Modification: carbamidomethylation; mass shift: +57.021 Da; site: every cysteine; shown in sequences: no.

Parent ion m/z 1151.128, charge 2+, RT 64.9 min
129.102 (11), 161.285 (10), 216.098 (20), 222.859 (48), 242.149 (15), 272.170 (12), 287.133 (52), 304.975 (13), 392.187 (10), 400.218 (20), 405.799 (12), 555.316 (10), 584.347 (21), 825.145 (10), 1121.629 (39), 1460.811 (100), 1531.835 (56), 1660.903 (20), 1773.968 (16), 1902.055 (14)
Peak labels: y2 +PR (272.170), y5 +PSK (584.347), y10 (1121.629), y13 +PEL (1460.811), y14 +A (1531.835), y15 +E (1660.903), y16 +L (1773.968), y17 +Q (1902.055), b2 +SQ (216.098), b3 +A (287.133), b4 +L (400.218), int(LQ) (242.149)
Candidate: SQALQLEAPELPVQVNPSKPR (confidence 0.99)
PTMs: none
Monoisotopic mass: 2300.2488 Da
Share of listed intensity explained: 76%
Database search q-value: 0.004
Organism: Mus musculus
Peptide ends: one end was not made by the enzyme

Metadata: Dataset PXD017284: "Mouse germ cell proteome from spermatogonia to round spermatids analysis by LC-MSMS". Taxonomy: Mus musculus. The sample: material: male germ cells; fraction: fraction 5. Peptides were produced with trypsin as the protease. Instrument and fragmentation method: Q Exactive HF, HCD.